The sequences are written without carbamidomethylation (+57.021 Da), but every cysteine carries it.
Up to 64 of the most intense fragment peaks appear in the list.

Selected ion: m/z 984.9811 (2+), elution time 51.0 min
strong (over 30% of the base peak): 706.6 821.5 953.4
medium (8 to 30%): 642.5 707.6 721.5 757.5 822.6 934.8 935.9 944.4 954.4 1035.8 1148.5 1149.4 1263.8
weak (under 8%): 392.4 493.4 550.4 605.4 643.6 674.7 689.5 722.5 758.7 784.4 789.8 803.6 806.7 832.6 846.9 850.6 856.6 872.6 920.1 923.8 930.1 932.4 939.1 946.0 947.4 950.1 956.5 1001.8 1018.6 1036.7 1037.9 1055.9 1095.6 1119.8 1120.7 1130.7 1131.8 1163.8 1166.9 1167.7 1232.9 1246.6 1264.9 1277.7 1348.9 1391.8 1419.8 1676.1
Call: YIDTEVENAIN[Deamidated]GVKQM[Oxidation]K
Chance of being right: 0.99
PTMs: deamidation on N11 and oxidation on M16; Molecular formula: C84H137N21O31S; Monoisotopic mass: 1967.9510 Da; Explained intensity: 43%; Backbone bonds with an ion: 9 of 16; Order not shown by the fragments: Y1-D3, N8-A9, G12-V13, K14-K17
Labelled peaks:
ion	m/z
b_3	392.4
b_4	493.4
y_4	550.4
y_12^2+	674.7
y_6-NH3	689.5
y_6	706.6
y_6 13C	707.6
b_6	721.5
b_6 13C	722.5
y_14^2+	789.8
y_7-H2O	803.6
y_7	821.5
b_7-H2O	832.6
b_7	850.6
y_8	934.8
b_9-NH3	1018.6
b_9	1035.8
b_9 13C	1036.7
y_10	1119.8
b_10-H2O	1130.7
b_10-NH3	1131.8
b_10	1148.5
b_10 13C	1149.4
b_11-NH3	1246.6
b_11	1263.8
b_11 13C	1264.9
a_13	1391.8
b_13	1419.8

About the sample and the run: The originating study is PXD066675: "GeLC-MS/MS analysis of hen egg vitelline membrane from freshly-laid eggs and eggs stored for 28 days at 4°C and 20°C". Taxonomy: Gallus gallus. The study asks how the proteome of the hen egg vitelline membrane changes during 28 days of egg storage at 4 °C and at 20 °C. Membranes from freshly laid eggs and from stored eggs were pooled (six pools of four eggs per condition) and analysed by label-free GeLC-MS/MS in technical triplicate. Conditions of this sample: strain: Lohmann Tradition laying hens; material: egg vitelline membrane; time: 28 days storage; treatment: storage at 4 °C. The digesting enzyme was trypsin. Instrument | LTQ Orbitrap Velos. Fragment tolerance: 0.5 m/z.